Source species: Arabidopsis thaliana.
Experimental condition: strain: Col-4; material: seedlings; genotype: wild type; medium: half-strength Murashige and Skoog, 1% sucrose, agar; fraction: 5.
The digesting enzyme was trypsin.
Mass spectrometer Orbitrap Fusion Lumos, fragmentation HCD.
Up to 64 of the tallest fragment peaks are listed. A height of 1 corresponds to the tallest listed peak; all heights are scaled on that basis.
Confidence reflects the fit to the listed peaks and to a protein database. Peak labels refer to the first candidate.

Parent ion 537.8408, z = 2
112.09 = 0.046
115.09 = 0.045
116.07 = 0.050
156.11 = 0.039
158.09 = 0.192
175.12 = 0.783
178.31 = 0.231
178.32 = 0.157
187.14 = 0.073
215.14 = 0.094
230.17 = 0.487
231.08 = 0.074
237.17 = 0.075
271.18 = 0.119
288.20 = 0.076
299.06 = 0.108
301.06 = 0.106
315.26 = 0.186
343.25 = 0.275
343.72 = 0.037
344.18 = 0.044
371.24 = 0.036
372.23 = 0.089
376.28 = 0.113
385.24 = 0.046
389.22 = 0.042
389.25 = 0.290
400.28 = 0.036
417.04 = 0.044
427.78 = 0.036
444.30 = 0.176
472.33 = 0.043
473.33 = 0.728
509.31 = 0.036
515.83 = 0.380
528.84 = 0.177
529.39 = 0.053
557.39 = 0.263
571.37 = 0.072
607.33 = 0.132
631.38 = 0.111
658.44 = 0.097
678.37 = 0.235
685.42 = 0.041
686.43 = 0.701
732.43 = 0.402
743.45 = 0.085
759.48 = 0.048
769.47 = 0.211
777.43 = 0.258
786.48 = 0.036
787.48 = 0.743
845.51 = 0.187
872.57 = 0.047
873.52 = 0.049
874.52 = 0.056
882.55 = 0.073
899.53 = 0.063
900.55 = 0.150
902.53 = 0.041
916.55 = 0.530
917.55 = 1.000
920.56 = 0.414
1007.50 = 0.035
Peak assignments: 175.12 is y1+, 787.48 is b5+, 686.43 is b4+, 230.17 is intact tag, 732.43 is y6+, 389.25 is y3+, 343.25 is b1+, 557.39 is b3+, 769.47 is b5-H2O+, 158.09 is y1-NH3+, 315.26 is a1+, 528.84 is p-H2O++, 444.30 is b2+, 271.18 is y2-NH3+, 631.38 is y5+, 658.44 is a4+, 215.14 is internal TL, 372.23 is y3-NH3+, 288.20 is y2+, 187.14 is internal TL-CO, 882.55 is b6-H2O+, 529.39 is a3+, 759.48 is a5+, 112.09 is imm R-NH3, 344.18 is internal TLE, 371.24 is y3-H2O+
Putative peptide: (tmt)-LTLETLR
Certainty: confident
Other contenders: none close
PTMs: a TMT 6/10/11-plex tag on the N-terminus; Calculated monoisotopic mass: 1073.6647 Da; Intensity explained: 50%; Bond coverage: 6 of 6; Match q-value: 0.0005; Observed mass: 1073.667 Da; Order not fixed by the main ion series: none